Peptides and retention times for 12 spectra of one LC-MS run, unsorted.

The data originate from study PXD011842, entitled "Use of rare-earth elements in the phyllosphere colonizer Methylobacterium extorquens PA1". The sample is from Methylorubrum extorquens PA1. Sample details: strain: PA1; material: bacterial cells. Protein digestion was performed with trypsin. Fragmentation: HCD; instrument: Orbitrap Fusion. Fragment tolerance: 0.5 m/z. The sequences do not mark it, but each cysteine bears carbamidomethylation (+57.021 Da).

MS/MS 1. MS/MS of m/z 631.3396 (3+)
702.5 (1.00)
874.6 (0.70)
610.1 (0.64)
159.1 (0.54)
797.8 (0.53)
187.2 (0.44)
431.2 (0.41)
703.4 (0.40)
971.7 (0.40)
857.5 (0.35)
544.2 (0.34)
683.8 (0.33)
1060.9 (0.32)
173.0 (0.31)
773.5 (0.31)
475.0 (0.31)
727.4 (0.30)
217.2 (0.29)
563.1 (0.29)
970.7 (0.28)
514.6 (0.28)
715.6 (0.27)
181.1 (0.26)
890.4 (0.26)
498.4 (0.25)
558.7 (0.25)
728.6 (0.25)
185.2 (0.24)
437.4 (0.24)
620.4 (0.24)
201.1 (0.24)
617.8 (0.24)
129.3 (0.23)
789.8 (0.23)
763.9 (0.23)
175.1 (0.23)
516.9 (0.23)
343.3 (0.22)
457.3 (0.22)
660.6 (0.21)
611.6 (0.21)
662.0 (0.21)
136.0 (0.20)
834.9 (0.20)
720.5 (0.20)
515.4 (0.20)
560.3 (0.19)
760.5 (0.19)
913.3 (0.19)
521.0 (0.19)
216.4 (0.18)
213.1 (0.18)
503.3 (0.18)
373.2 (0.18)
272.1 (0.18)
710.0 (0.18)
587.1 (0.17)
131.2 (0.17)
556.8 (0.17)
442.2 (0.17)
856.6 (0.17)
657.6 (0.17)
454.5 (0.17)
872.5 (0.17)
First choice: LGPFQIAYQTAGTLNAAR - 0.99
Fragment matches: imm Y at 136.0; y3++ at 159.1; y1 at 175.1; y4++ at 216.4; y4 at 431.2; y5 at 544.2; b10++ at 560.3; b11-H2O++ at 587.1; y7 at 702.5; y7 isotope at 703.4; b7 at 727.4; y8 at 773.5; b8-H2O at 872.5; y9 at 874.6; b8 at 890.4
RT: 81.7 min

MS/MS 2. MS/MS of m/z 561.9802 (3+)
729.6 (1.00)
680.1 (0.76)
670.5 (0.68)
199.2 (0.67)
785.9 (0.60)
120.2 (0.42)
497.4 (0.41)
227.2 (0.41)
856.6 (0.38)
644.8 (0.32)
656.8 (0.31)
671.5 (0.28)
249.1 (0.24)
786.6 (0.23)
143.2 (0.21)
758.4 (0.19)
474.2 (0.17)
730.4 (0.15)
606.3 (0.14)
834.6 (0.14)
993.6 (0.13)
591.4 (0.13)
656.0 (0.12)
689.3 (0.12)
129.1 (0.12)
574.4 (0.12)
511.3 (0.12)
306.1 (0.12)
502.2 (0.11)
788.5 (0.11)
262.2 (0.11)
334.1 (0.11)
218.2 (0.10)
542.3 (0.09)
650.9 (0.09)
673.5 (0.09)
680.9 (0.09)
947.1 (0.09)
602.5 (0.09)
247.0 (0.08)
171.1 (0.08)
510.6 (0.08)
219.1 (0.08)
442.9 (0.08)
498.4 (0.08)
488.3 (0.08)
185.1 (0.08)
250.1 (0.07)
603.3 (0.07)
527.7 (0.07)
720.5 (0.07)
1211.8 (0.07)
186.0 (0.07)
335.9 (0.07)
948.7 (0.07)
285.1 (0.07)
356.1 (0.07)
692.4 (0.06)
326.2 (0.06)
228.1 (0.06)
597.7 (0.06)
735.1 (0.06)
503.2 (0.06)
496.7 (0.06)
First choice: ILVFSMHADPVLVSR - 0.99
Fragment matches: imm F at 120.2; a2 at 199.2; b2 at 227.2; y2 at 262.2; b3 at 326.2; y6++ at 335.9; y4 at 474.2; y9-H2O++ at 488.3; y9++ at 497.4; b5-H2O at 542.3; y6 at 670.5; y6 isotope at 671.5; b6-H2O at 673.5; y12++ at 680.1; y13-H2O++ at 720.5; y13++ at 729.6; y14++ at 785.9; y8 at 856.6; y9 at 993.6; y11 at 1211.8
RT: 71.5 min

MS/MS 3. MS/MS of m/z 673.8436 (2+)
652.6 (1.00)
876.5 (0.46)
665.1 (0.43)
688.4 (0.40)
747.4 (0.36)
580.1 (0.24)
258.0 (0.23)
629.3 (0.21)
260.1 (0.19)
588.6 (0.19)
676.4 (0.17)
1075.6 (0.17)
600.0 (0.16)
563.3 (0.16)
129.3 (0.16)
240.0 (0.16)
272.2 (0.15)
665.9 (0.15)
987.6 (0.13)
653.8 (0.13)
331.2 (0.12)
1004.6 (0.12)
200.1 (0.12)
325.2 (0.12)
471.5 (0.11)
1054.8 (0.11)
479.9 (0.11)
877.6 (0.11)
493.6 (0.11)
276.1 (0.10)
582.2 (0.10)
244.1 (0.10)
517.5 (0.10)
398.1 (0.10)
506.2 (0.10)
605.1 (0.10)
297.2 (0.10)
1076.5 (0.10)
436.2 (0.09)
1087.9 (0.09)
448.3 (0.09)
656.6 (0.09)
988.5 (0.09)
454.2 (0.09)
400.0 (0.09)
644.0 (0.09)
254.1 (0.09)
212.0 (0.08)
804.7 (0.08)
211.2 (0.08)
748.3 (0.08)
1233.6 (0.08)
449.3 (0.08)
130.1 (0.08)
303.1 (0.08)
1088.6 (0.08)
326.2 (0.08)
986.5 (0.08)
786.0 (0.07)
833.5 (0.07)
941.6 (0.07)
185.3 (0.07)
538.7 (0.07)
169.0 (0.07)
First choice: IGTAQEAIDTAEK - 0.99
Fragment matches: a3 at 244.1; b3-H2O at 254.1; b3 at 272.2; y2 at 276.1; b4-H2O at 325.2; y4 at 448.3; b5-NH3 at 454.2; y10++ at 538.7; y5 at 563.3; precursor-H2O++ at 665.1; y6 at 676.4; y7 at 747.4; y7 isotope at 748.3; y8 at 876.5; y8 isotope at 877.6; y9-H2O at 986.5; y9 at 1004.6; y10 at 1075.6; y10 isotope at 1076.5; y12 at 1233.6
RT: 37.2 min

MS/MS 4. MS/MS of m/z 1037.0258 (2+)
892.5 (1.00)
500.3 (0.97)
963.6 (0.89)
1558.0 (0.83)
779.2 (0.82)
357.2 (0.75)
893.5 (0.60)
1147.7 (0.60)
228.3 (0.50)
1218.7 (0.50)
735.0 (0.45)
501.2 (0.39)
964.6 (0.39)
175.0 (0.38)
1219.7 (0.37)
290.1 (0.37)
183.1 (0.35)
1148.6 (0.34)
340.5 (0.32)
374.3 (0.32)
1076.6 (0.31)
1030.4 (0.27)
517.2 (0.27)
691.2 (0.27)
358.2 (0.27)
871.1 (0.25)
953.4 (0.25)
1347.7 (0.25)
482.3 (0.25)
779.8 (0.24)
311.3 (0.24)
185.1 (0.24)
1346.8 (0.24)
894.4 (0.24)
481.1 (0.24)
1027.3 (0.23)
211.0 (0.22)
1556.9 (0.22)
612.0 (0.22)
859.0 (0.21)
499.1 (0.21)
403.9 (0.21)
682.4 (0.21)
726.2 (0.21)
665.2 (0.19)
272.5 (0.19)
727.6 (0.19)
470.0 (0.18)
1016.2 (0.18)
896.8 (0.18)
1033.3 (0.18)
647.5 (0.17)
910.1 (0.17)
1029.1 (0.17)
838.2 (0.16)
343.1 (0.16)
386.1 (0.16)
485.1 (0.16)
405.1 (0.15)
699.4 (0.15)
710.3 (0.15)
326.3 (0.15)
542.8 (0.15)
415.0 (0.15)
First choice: LNECPLGAAALAGTSFPIDR - 0.99
Fragment matches: y1 at 175.0; b2-NH3 at 211.0; b2 at 228.3; y2 at 290.1; b3 at 357.2; b3 isotope at 358.2; y4-H2O at 482.3; y4 at 500.3; y4 isotope at 501.2; b4 at 517.2; y5 at 647.5; a6 at 699.4; b6-NH3 at 710.3; y16++ at 779.2; y17++ at 859.0; y8 at 892.5; y8 isotope at 893.5; y9 at 963.6; y9 isotope at 964.6; y10 at 1076.6; y11 at 1147.7; y11 isotope at 1148.6; y12 at 1218.7; y12 isotope at 1219.7; y14 at 1346.8; y14 isotope at 1347.7; y16 at 1556.9
RT: 83.5 min

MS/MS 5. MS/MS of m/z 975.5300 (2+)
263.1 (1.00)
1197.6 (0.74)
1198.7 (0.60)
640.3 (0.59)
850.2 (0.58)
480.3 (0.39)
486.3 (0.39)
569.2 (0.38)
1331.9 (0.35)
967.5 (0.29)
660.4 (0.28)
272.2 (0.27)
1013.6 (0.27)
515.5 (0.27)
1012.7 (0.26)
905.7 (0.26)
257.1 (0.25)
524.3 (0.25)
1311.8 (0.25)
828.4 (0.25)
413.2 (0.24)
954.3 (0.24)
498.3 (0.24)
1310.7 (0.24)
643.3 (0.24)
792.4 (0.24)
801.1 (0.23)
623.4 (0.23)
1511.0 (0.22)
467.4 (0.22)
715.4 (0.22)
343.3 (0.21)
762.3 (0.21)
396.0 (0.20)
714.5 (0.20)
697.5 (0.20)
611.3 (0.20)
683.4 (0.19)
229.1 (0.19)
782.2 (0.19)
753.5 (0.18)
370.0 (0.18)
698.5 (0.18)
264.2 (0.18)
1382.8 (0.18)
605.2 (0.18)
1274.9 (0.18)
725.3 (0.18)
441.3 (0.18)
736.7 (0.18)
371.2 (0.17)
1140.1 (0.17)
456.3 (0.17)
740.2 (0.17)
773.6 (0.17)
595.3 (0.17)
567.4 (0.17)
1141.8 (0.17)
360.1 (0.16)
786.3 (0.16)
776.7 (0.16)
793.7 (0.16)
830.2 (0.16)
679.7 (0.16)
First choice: AGGALAGAAIGGAGGAIAGAATAPR - 0.99
Fragment matches: a4 at 229.1; b4 at 257.1; y2 at 272.2; y3 at 343.3; a6 at 413.2; b6 at 441.3; b7-H2O at 480.3; b7 at 498.3; b8 at 569.2; b9 at 640.3; y7 at 643.3; y8 at 714.5; b10 at 753.5; b11-H2O at 792.4; y15 at 1197.6; y15 isotope at 1198.7; y16 at 1310.7
RT: 62.7 min

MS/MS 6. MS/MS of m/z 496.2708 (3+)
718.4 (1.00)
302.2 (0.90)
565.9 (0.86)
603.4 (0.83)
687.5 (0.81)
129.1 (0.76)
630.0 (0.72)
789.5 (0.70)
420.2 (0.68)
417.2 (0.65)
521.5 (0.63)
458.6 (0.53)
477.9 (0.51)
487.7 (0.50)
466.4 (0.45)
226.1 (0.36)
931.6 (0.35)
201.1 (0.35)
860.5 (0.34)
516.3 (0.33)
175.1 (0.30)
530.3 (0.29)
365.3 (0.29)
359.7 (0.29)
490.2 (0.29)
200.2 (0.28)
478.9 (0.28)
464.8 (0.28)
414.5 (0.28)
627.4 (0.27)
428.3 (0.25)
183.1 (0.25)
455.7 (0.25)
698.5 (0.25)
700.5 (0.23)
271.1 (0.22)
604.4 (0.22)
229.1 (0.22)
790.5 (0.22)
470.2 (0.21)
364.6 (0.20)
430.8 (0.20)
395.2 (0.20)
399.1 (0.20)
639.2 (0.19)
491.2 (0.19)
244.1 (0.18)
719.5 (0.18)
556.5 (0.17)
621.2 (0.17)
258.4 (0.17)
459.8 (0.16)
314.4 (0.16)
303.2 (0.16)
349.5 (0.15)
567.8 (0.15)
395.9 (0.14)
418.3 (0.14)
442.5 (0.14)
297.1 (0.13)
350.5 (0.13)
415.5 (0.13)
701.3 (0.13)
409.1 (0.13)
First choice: LDKAQAAADSVNKR - 0.99
Fragment matches: y1 at 175.1; a2 at 201.1; b2 at 229.1; y5++ at 302.2; y2 at 303.2; b6++ at 314.4; y6++ at 359.7; y7++ at 395.2; y3 at 417.2; y3 isotope at 418.3; y12+++ at 420.2; b4 at 428.3; y8++ at 430.8; y13+++ at 458.6; y9++ at 466.4; y4 at 516.3; y10++ at 530.3; b5 at 556.5; y11++ at 565.9; y5 at 603.4; y5 isotope at 604.4; b6 at 627.4; y12++ at 630.0; y13++ at 687.5; b7 at 698.5; y6 at 718.4; y6 isotope at 719.5; y7 at 789.5; y7 isotope at 790.5; y8 at 860.5; y9 at 931.6
RT: 11.4 min

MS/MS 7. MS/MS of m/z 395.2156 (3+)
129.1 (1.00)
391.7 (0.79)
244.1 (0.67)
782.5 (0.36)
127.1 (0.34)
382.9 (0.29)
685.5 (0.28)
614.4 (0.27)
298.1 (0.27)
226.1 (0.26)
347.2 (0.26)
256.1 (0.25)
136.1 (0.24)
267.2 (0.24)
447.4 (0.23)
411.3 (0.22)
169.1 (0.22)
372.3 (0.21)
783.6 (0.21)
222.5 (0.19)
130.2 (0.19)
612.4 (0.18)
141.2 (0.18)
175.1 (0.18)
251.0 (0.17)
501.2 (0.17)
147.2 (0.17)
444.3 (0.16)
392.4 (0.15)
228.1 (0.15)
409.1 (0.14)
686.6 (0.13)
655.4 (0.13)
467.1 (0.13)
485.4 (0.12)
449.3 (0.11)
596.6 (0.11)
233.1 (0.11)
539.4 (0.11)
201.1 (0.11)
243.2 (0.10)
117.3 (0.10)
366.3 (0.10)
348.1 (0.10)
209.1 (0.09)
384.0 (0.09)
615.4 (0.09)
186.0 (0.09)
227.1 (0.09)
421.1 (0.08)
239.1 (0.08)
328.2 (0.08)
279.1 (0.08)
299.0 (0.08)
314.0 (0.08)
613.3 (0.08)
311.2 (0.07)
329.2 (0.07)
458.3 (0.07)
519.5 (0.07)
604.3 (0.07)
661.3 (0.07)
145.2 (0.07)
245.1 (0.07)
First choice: GAGSEPAEIKPK - 0.99
Fragment matches: b2 at 129.1; y1 at 147.2; y2 at 244.1; y3 at 372.3; y7++ at 391.7; y4 at 485.4; y5 at 614.4; y5 isotope at 615.4; y7 at 782.5; y7 isotope at 783.6
RT: 12.8 min

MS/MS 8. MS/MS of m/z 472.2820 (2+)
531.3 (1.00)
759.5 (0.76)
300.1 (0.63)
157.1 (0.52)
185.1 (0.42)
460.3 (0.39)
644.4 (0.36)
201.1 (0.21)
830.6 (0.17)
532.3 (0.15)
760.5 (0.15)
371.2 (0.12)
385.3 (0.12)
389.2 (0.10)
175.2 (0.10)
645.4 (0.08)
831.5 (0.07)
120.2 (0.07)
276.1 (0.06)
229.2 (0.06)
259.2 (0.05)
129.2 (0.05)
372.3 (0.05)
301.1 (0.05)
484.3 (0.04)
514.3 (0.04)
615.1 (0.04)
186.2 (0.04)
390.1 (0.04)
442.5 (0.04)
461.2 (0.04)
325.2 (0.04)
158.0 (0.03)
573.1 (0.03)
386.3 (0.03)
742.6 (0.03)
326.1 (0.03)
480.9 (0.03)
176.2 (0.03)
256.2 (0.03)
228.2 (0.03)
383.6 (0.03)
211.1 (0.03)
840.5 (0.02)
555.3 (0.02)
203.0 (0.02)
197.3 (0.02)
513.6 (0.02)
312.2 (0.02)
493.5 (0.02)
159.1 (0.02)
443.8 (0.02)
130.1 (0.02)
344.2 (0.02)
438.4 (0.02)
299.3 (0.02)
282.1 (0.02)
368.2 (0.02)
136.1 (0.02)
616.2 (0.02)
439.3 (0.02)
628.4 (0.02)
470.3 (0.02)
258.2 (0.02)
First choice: LADIAALTR - 0.99
Fragment matches: a2 at 157.1; y1 at 175.2; b2 at 185.1; y2-NH3 at 259.2; y2 at 276.1; b3 at 300.1; y3-H2O or y7-H2O++ at 371.2; a4 at 385.3; y3 at 389.2; y4 at 460.3; y4 isotope at 461.2; b5 at 484.3; y5-NH3 at 514.3; y5 at 531.3; y5 isotope at 532.3; b6 at 555.3; y6 at 644.4; y6 isotope at 645.4; y7 at 759.5; y7 isotope at 760.5; y8 at 830.6; y8 isotope at 831.5
RT: 52.4 min

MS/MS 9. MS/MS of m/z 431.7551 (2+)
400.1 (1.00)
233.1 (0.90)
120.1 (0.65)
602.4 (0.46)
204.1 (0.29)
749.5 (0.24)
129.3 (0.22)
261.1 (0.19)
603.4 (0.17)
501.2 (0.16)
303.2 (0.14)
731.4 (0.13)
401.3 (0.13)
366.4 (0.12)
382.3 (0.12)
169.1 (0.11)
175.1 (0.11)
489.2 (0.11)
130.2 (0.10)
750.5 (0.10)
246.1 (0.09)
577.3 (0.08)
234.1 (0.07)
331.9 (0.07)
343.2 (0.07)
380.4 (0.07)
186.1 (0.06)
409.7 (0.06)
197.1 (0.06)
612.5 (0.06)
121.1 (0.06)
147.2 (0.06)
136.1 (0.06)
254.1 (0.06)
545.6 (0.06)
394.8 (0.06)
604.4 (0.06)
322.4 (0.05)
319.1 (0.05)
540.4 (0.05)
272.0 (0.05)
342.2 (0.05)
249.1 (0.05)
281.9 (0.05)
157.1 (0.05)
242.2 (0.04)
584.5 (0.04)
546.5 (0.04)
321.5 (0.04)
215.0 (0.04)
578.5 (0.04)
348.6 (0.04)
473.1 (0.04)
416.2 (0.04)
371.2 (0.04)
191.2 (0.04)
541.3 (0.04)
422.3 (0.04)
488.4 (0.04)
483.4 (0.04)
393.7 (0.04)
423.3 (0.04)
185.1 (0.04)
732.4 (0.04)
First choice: IFTTPVGK - 0.99
Fragment matches: imm F at 120.1; y1 at 147.2; y2-H2O at 186.1; y2 at 204.1; a2 at 233.1; b2 at 261.1; y3 at 303.2; y7-H2O++ at 366.4; y4 at 400.1; y4 isotope at 401.3; y5 at 501.2; y6 at 602.4; y6 isotope at 603.4; y7-H2O at 731.4; y7 at 749.5; y7 isotope at 750.5
RT: 35.6 min

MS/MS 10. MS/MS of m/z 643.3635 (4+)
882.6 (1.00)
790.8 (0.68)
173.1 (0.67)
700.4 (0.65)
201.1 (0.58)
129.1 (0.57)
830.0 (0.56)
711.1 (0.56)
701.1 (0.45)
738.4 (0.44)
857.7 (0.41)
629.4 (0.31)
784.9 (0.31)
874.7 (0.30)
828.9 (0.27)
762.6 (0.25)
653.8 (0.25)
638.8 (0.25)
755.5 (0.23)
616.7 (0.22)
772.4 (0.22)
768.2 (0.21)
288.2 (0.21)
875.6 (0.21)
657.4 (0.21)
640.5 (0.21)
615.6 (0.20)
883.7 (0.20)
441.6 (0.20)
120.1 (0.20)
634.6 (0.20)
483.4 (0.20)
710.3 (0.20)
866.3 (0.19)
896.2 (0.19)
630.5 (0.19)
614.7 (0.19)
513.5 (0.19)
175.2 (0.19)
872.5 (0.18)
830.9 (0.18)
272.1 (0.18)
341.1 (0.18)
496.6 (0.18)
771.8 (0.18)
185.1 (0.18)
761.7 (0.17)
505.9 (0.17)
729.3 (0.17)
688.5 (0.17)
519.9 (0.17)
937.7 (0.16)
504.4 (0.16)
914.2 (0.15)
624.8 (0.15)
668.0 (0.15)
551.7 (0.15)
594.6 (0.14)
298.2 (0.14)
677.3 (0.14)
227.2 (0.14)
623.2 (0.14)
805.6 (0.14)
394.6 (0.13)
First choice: SLSAIADAKGEIFSGLKPGGVAVINR - 0.98
Fragment matches: imm F at 120.1; a2 at 173.1; y1 at 175.2; b2 at 201.1; b3 at 288.2; y4-H2O at 483.4; y13++ at 634.6; b8 at 729.3; y22+++ at 738.4; y24+++ at 790.8; y25+++ or y16++ at 828.9; y17++ at 857.7; y9 at 882.6; y9 isotope at 883.7
RT: 71.6 min

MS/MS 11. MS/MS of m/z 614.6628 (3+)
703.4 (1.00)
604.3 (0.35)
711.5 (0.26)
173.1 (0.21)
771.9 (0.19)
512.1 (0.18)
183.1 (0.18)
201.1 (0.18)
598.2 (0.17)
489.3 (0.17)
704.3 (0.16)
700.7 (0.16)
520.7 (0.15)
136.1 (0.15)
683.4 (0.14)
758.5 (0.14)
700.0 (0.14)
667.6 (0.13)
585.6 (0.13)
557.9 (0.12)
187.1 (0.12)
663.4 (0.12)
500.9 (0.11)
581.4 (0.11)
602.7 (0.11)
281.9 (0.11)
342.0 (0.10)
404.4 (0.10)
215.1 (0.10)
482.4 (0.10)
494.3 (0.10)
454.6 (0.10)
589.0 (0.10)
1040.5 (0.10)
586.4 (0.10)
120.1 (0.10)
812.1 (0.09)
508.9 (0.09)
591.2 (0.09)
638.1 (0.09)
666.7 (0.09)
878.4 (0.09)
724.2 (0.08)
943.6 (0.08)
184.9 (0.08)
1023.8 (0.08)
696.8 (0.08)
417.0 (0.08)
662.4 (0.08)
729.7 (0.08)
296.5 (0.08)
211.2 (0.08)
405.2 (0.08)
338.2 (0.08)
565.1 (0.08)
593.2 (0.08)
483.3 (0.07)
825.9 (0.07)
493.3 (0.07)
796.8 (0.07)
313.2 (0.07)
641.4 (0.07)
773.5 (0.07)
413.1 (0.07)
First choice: GRTGEPLLDTVVDTVNR - 0.99
Fragment matches: b8++ at 413.1; y4 at 489.3; b10++ at 520.7; b6 at 598.2; y5 at 604.3; y12-H2O++ at 662.4; a7 at 683.4; y6 at 703.4; y6 isotope at 704.3; b7 at 711.5; b10 at 1040.5
RT: 67.9 min

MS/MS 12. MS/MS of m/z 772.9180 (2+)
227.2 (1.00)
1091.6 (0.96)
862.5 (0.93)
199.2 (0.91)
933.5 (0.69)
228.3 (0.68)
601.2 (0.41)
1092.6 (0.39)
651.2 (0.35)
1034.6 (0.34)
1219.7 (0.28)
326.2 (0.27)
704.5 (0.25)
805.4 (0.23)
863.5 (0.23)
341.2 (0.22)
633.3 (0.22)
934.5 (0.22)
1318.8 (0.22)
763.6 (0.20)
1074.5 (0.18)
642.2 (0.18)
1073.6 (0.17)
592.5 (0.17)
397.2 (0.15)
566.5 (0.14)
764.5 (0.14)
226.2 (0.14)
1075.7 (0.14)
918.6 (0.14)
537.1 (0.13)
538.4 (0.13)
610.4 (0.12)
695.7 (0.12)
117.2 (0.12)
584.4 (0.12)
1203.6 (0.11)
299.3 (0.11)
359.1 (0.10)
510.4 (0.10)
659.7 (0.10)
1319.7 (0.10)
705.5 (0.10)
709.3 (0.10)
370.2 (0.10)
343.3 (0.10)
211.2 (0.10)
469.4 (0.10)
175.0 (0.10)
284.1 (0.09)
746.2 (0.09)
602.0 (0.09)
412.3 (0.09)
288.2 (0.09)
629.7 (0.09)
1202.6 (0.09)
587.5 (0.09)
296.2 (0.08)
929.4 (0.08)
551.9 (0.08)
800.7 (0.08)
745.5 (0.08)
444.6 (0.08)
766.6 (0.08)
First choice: LIVQGTAGTSEEAIR - 0.99
Fragment matches: y1 at 175.0; a2 at 199.2; b2 at 227.2; y2 at 288.2; b3 at 326.2; a6 at 584.4; y12++ at 610.4; y6 at 704.5; y6 isotope at 705.5; y7 at 805.4; y8 at 862.5; y8 isotope at 863.5; y9 at 933.5; y9 isotope at 934.5; y10 at 1034.6; y11-H2O at 1073.6; y11-NH3 at 1074.5; y11-NH3 isotope at 1075.7; y11 at 1091.6; y11 isotope at 1092.6; y12 at 1219.7; y13 at 1318.8; y13 isotope at 1319.7
RT: 44.0 min